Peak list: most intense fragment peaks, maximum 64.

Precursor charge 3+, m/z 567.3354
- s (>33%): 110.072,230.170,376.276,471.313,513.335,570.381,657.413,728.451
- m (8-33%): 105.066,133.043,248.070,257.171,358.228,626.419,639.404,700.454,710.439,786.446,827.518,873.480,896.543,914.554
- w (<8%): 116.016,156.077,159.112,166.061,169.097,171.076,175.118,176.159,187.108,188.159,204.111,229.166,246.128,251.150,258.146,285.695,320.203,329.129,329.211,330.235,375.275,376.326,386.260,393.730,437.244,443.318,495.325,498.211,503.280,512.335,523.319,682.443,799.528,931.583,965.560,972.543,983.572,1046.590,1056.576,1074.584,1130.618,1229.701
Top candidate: [TMT6plex]-QIVSAVSC[Carbamidomethyl]IHK[TMT6plex] (99%)
Calculated mass: 1698.9857 Da
Precursor error: -0.8 ppm
Intensity explained: 90%
Cleavages seen: 10 of 10
Protein match: Serine/threonine-protein kinase Nek9 (NEK9, Q8TD19)
Location: 159-169
Taxon: Homo sapiens
Neutral mass: 1698.984 Da
Termini: one end was not made by the enzyme
Order not shown by the fragments: none
Identified fragments:
  110.072 imm(H)
  133.043 imm(C(cam))
  159.112 internal-VS-CO
  169.097 internal-VS-H2O
  187.108 internal-VS
  230.170 tag ion
  248.070 internal-SC[Carbamidomethyl]
  251.150 internal-IH
  257.171 y2++
  258.146 internal-VSA
  330.235 a1+
  358.228 b1+
  376.276 y1+
  393.730 y4++
  437.244 y5++
  443.318 a2+
  471.313 b2+
  495.325 y2-H2O+
  498.211 internal-SC[Carbamidomethyl]IH
  513.335 y2+
  570.381 b3+
  626.419 y3+
  639.404 b4-H2O+
  657.413 b4+
  700.454 a5+
  710.439 b5-H2O+
  728.451 b5+
  786.446 y4+
  799.528 a6+
  827.518 b6+
  873.480 y5+
  896.543 b7-H2O+
  914.554 b7+
  972.543 y6+
  1046.590 a8+
  1056.576 b8-H2O+
  1074.584 b8+
  1130.618 y8+

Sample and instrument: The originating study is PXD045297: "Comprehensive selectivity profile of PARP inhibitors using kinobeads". Sample: Homo sapiens. Sample conditions: material: lysate mix of HEK293, K-562, HepG2 cells and placenta; method: kinobeads pull-down, TMT labelled. Proteolysis: trypsin.